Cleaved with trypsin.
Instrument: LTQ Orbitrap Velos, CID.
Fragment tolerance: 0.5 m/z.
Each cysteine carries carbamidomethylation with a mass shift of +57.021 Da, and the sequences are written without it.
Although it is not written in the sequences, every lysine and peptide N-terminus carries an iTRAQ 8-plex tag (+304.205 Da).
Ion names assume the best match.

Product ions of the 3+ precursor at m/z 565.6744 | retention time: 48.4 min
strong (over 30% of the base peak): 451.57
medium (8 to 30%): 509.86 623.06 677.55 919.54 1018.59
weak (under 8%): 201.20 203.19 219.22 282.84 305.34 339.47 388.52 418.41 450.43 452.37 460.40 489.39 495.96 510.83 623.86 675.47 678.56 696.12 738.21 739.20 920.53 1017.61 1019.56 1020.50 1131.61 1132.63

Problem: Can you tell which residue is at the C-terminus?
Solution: K, lysine.

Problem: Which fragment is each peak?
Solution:
* 282.84 = y2++
* 339.47 = y3++
* 418.41 = b1+
* 451.57 = y1+ or b6-H2O++
* 460.40 = b6++
* 489.39 = b2+
* 509.86 = b7++
* 623.06 = b9++
* 675.47 = b4+
* 677.55 = y3+
* 678.56 = y3+ isotope
* 919.54 = b6+
* 920.53 = b6+ isotope
* 1018.59 = b7+
* 1019.56 = b7+ isotope
* 1131.61 = b8+
* 1132.63 = b8+ isotope

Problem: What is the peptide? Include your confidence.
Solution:
1) IAGEDEVLLK - confident

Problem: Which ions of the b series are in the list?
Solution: b1, b2, b4, b6, b7, b8 and b9.

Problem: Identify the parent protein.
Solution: ATP-binding cassette sub-family C member 3 (Abcc3, O88563, Rattus norvegicus), residues 279 to 288.